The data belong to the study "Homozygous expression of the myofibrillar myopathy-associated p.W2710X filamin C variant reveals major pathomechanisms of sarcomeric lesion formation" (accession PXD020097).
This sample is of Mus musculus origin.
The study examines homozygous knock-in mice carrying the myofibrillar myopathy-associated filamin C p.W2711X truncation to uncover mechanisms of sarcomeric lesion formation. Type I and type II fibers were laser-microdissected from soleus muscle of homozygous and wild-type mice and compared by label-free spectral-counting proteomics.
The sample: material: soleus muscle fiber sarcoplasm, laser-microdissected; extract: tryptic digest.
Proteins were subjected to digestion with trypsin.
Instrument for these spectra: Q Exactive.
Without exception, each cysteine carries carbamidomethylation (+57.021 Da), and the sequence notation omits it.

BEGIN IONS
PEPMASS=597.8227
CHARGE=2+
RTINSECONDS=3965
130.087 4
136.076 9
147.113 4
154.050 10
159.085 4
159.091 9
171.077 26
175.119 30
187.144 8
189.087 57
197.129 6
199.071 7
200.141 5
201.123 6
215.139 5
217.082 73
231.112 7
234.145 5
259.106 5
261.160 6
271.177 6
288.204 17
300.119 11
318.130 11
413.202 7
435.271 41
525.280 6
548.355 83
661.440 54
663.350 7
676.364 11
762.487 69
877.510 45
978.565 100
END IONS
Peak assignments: 175.119: y1 +R, 288.204: y2 +I, 435.271: y3 +F, 548.355: y4 +I, 661.440: y5 +I, 762.487: y6 +T, 877.510: y7 +D, 978.565: y8 +T, 217.082: b2 +SE, 318.130: b3 +T, 271.177: y2-NH3, 199.071: b2-H2O, 300.119: b3-H2O, 189.087: a2, 187.144: int(TI-CO), 197.129: int(TI-H2O), 215.139: int(TI), 261.160: int(IF)
Likeliest peptide: SETDTIIFIR
ID confidence: 0.99
Elemental formula: C53H87N13O18 | Theoretical neutral mass: 1193.6292 Da | Matched intensity: 83% | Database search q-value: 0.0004 | Protein match: Myosin-binding protein C, slow-type (Mybpc1, A0A571BEN1) | Position in protein: 859-868 | Species: Mus musculus | Observed mass: 1193.631 Da | Termini: one end was not made by the enzyme | Residues whose order the peaks leave open: S1-E2